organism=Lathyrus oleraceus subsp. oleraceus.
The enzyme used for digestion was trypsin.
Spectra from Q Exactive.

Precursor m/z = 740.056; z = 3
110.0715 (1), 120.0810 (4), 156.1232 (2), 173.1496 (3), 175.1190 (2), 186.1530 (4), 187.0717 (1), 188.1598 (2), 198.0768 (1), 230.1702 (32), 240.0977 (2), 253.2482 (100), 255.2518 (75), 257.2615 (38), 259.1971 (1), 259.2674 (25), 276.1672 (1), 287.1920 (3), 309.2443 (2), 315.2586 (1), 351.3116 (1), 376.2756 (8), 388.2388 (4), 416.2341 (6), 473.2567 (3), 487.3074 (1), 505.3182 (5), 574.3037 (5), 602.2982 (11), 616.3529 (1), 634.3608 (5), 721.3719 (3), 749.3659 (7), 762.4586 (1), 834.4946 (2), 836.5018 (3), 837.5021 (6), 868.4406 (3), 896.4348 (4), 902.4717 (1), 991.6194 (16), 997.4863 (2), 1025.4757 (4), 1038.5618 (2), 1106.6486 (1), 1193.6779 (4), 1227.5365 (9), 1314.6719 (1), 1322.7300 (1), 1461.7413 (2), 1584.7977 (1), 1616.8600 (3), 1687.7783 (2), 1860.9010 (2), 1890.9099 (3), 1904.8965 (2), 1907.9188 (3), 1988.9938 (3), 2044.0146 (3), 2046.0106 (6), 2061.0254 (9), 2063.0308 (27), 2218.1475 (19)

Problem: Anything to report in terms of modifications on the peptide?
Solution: Yes. Modification entry: a TMT 6/10/11-plex tag on the N-terminus, a TMT 6/10/11-plex tag on K10 and a TMT 6/10/11-plex tag on K13.

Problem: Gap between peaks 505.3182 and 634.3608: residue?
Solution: Peak-to-peak difference 129.0426; matches glutamate (E), residue mass 129.0426.

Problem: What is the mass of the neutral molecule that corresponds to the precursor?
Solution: M = (m/z − 1.00728) × 3 = 2217.146 Da.

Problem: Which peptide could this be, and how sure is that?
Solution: (tmt)-GEGEFFESDK(tmt)EEK(tmt) (very high, 99%)

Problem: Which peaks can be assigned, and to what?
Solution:
* 376.2756 = y1
* 505.3182 = y2
* 634.3608 = y3
* 991.6194 = y4
* 1106.6486 = y5
* 1193.6779 = y6
* 1322.7300 = y7
* 1616.8600 = y9
* 287.1920 = b1
* 416.2341 = b2
* 473.2567 = b3
* 602.2982 = b4
* 749.3659 = b5
* 896.4348 = b6
* 1025.4757 = b7
* 1227.5365 = b9
* 1584.7977 = b10
* 487.3074 = y2-H2O
* 616.3529 = y3-H2O
* 259.1971 = a1
* 388.2388 = a2
* 574.3037 = a4
* 721.3719 = a5
* 868.4406 = a6
* 997.4863 = a7
* 2218.1475 = parent
* 120.0810 = immonium F
* 230.1702 = tag ion

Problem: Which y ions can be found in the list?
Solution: y1, y2, y3, y4, y5, y6, y7 and y9.

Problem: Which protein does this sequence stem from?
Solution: 60S ribosomal protein L6-3 (KIW84_071380, A0A9D4VIN0, Pisum sativum), residues 172 to 184.